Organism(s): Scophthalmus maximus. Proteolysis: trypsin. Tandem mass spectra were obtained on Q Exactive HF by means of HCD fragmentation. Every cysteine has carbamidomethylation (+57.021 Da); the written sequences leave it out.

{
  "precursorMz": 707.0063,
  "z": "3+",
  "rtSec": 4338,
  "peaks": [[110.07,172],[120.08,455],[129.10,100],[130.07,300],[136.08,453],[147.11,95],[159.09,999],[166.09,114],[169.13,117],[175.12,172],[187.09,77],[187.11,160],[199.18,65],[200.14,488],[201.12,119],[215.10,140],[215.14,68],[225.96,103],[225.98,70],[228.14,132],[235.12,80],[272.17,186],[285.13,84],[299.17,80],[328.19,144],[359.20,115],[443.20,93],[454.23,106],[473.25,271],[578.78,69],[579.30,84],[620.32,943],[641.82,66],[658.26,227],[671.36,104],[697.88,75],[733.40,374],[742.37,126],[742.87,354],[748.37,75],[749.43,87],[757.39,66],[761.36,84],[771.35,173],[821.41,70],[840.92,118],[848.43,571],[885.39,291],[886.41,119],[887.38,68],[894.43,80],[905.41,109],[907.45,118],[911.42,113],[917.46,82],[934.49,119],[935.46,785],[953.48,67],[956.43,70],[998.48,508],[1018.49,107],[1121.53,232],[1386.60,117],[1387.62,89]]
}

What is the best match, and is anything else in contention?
{"NLPHM[Oxidation]FELWSDIFNSPR": "almost certain, 99%"}

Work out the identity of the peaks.
immonium W = 159.09, y(5) = 620.32, y(8) = 935.46, y(7) = 848.43, b(8) = 998.48, a(2) = 200.14, immonium F = 120.08, y(6) = 733.40, b(7) = 885.39, y(4) = 473.25, y(9) = 1121.53, y(2) = 272.17, internal PHM[Oxidation]FEL = 771.35, immonium H = 110.07, y(1) = 175.12, b(2) = 228.14, y(3) = 359.20, b(7)^2 = 443.20

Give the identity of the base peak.
The ion observed at m/z 159.09 is immonium W. It represents the immonium ion of tryptophan.

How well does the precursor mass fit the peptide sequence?
The m/z should be 707.0070 in theory, so the error is -1.0 ppm.